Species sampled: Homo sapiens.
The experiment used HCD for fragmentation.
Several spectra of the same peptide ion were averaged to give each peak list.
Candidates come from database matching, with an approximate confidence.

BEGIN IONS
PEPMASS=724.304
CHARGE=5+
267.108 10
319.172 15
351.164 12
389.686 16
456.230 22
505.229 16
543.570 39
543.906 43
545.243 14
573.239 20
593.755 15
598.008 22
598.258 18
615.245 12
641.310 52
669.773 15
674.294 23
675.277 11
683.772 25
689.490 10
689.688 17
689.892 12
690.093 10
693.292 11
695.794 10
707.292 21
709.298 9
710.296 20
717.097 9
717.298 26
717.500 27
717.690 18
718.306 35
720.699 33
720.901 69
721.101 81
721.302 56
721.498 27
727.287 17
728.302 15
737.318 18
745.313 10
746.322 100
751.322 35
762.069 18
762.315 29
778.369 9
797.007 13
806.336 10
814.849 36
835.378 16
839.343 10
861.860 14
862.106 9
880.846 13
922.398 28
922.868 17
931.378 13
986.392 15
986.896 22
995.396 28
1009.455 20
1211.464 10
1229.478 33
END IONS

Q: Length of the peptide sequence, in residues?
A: Length: 36 residues.

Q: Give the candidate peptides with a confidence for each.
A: SSGFGHHESSSEHSSGYTQHGSGSGHSSGHGQHGSR, probability 99%

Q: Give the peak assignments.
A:
267.108,int(HE)
319.172,y3
389.686,y7++
456.230,y4
505.229,y10++
543.570,y17+++
543.906,y17+++ M+1
545.243,a6
573.239,b6
593.755,y12-NH3++
615.245,b12++
641.310,y6
674.294,y14++
683.772,b13++
689.490,y34^5
689.688,y34^5 M+1
689.892,y34^5 M+2
690.093,y34^5 M+3
693.292,y21+++
709.298,y15-NH3++
710.296,b7
720.699,precursor-H2O^5
720.901,precursor-NH3^5
721.101,precursor-NH3^5 M+1
721.302,precursor-NH3^5 M+2
721.498,precursor-NH3^5 M+3
727.287,b14++
737.318,y16-H2O++
746.322,y16++
751.322,y23+++
778.369,y7
797.007,y24+++
806.336,y17-NH3++
814.849,y17++
839.343,b8
880.846,b17++
931.378,b18++
986.392,b19-H2O++
986.896,b19-NH3++
995.396,b19++
1009.455,y10
1211.464,b12-H2O
1229.478,b12